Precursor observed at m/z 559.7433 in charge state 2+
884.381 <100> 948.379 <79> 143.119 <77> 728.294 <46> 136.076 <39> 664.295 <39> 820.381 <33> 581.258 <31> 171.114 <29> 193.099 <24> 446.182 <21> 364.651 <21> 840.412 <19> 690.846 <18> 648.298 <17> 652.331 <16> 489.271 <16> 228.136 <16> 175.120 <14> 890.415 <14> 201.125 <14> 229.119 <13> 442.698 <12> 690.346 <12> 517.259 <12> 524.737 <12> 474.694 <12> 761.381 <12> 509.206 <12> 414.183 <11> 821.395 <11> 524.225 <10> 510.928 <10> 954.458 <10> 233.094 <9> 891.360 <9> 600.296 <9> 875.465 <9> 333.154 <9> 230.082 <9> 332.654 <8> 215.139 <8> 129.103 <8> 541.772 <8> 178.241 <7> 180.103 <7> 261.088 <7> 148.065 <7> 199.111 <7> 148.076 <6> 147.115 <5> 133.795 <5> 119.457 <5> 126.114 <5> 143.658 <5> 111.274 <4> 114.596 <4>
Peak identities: 175.120: y1 +R | 581.258: y4 +C[Carbamidomethyl]M[Oxidation]V | 728.294: y5 +M[Oxidation] | 364.651: y5++ | 891.360: y6 +Y | 446.182: y6++ | 948.379: y7 +G | 474.694: y7++ | 524.225: y8++ +V | 171.114: b2 +AV | 228.136: b3 +G | 517.259: y4-CH4SO | 664.295: y5-CH4SO | 332.654: y5-CH4SO++ | 414.183: y6-CH4SO++ | 884.381: y7-CH4SO | 442.698: y7-CH4SO++ | 143.119: a2 | 136.076: immonium Y
Suggested sequence: AVGYM[Oxidation]C[Carbamidomethyl]M[Oxidation]VR (0.99)
Formula: C45H75N13O14S3
Monoisotopic mass: 1117.4719 Da
Backbone bonds with an ion: 6 of 8
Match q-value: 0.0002
Protein: Putative aminopeptidase W07G4.4 (lap-2, Q27245)
Location: 318-326
Protein's organism: Caenorhabditis elegans
Observed mass: 1117.472 Da
Order not fixed by the main ion series: C6-V8

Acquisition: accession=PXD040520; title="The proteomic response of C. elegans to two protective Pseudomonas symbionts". Taxon: Caenorhabditis elegans. Sample conditions: material: whole body; genotype: wild type; treatment: Pseudomonas lurida MYb11; time: 12 h post L4 (young adult); medium: peptone-free medium plates. Digestion protease: trypsin. The measurements used Orbitrap Fusion Lumos as the mass spectrometer and HCD for fragmentation.